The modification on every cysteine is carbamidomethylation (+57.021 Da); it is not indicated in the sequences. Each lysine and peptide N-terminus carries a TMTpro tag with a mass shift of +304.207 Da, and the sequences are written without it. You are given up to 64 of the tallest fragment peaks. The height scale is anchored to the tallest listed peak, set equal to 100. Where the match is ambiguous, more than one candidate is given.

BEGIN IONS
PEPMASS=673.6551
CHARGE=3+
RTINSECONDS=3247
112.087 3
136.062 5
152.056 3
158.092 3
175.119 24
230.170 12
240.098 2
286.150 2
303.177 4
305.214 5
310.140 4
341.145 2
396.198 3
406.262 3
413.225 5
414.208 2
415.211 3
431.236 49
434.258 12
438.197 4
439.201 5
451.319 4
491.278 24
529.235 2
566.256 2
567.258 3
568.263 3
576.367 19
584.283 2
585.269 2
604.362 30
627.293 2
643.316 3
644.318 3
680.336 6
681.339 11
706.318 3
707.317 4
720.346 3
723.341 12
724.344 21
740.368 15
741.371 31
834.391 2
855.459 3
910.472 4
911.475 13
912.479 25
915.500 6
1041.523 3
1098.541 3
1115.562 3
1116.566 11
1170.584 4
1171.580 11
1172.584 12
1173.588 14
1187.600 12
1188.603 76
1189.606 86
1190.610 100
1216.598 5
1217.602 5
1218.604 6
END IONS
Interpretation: ADDNNMGNGCSQK 0.90
Elemental formula: C67[13C]14H133N21[15N]4O30S2
Theoretical neutral mass: 2017.9443 Da
Mass error: -0.4 ppm
Explained intensity: 5%
Backbone bonds with an ion: 4 of 12
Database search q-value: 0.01
Protein match: Atrial natriuretic peptide-converting enzyme (CORIN, Q9Y5Q5)
Residues: 25-37
Taxon: Homo sapiens
Stretches of unproven order: A1-D2, D3-N4, M6-Q12
Interpreted peaks:
mz,ion
305.214,whole tag
451.319,y1
491.278,b2
584.283,y8-18^2+
720.346,b4
834.391,b5
Likely co-fragmented peptide: EGIPPDQQR, charge 2, m/z 672.37; its peaks: y1 175.119, y2 303.177, y3 431.236, b3 604.362, y5 643.316, y6 740.368, y8 910.472

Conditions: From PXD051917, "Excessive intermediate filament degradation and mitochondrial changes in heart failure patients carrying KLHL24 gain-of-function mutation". Sampled organism(s): Homo sapiens. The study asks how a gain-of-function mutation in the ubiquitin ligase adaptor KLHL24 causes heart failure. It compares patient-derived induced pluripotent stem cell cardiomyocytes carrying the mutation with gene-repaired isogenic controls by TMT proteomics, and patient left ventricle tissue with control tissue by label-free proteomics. The digest was prepared with trypsin. Fragmentation by HCD; spectra measured on Orbitrap Exploris 480.